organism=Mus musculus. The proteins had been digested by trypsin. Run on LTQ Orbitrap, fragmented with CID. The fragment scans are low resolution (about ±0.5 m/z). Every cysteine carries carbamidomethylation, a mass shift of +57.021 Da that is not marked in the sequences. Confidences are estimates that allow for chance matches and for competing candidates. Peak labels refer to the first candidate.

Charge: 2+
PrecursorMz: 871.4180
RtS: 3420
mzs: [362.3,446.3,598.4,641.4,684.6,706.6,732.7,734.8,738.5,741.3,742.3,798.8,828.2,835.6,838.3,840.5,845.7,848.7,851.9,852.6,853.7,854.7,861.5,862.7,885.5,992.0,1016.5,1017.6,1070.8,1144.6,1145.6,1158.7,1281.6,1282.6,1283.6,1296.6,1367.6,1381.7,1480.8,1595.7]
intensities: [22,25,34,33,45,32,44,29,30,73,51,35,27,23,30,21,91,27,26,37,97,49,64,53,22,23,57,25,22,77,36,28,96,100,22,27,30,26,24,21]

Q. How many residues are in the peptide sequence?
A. Length: 14 residues.

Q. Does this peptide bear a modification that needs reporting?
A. No, there is none to report.

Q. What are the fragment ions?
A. 362.3: b3, 446.3: y4, 598.4: b5, 641.4: y10^2, 684.6: b11^2, 738.5: y6, 741.3: y12^2 or b12^2, 840.5: b7-NH3, 885.5: y7, 1016.5: y8, 1017.6: y8 iso1, 1144.6: y9, 1145.6: y9 iso1, 1281.6: y10, 1296.6: b10, 1367.6: b11, 1480.8: b12, 1595.7: b13

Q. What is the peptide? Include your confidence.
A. PYTVHQMFYEALDK 99%

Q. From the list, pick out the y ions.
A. y4, y6, y7, y8, y9 and y10.

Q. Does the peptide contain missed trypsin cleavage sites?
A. None were missed.

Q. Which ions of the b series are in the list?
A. b3, b5, b10, b11, b12 and b13.

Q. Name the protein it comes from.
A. Long-chain-fatty-acid--CoA ligase ACSBG1 (Acsbg1, Q99PU5), residues 99 to 112.